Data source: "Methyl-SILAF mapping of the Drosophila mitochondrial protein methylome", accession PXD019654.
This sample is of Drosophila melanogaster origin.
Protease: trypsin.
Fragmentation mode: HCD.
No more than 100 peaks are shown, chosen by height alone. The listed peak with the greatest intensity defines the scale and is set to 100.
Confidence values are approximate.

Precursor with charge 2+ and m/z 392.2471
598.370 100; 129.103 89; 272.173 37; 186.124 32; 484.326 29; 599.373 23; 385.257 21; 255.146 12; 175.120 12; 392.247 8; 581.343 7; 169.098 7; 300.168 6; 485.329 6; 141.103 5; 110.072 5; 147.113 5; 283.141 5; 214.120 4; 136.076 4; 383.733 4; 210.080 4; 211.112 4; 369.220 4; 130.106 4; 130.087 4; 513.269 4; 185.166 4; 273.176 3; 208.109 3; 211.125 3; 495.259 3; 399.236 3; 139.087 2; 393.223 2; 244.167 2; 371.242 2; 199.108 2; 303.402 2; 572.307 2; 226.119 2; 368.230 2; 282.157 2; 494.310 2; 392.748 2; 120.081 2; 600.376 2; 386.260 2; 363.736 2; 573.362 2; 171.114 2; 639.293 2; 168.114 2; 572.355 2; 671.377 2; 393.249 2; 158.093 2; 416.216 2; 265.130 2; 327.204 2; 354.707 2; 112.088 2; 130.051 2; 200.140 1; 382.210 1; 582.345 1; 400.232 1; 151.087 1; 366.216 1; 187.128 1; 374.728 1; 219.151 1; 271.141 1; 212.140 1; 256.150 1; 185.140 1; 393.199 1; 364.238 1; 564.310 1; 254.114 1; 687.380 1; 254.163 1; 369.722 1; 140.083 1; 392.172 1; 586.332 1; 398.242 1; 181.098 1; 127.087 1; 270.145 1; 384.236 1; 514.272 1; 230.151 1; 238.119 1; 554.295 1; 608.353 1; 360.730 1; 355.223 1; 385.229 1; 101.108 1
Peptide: GKNVLPR
Conf.: confident
PTMs: none | Molecular formula: C34H62N12O9 | Matched intensity: 63% | Bonds covered: 6 of 6 | Organism: Drosophila melanogaster | Measured neutral mass: 782.480 Da | Stretches of unproven order: none
Peak annotations: y1 = 175.120; y2 = 272.173; y3 = 385.257; y4 = 484.326; y5 = 598.370; y6^2 = 363.736; b2 = 186.124; b3 = 300.168; b4 = 399.236; y1-17 = 158.093; y2-18 = 254.163; y2-17 = 255.146; y3-17 = 368.230; y5-17 = 581.343; y6-17^2 = 355.223; b2-18 = 168.114; b2-17 = 169.098; b3-18 = 282.157; b3-17 = 283.141; b4-17 = 382.210; b5-18 = 494.310; a4 = 371.242; prec-17^2 = 383.733; prec^2 = 392.247; internal NV = 214.120; internal NVL = 327.204; imm. K = 101.108; imm. R-17 = 112.088; b2 13C = 187.128; y2-17 13C = 256.150; y2 13C = 273.176; y6^2 13C = 364.238; prec-17^2 13C = 384.236; y3 13C = 386.260; prec^2 13C = 392.748; prec^2 13C2 = 393.249; y4 13C = 485.329; y5-17 13C = 582.345; y5 13C = 599.373; y5 13C2 = 600.376